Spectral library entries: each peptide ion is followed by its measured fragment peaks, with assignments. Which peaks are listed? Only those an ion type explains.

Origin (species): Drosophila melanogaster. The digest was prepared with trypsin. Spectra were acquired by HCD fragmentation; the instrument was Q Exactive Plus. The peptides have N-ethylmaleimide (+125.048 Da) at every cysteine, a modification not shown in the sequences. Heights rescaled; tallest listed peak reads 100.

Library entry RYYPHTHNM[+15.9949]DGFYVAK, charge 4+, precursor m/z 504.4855
147.113 100 y1
218.150 76 y2
317.219 33 y3
357.172 58 b8^3
463.532 36 b11^3
480.282 52 y4
483.235 37 b3
535.254 46 b8^2
694.793 48 b11^2
768.329 56 b12^2
799.400 39 y7
Probability correct: 99%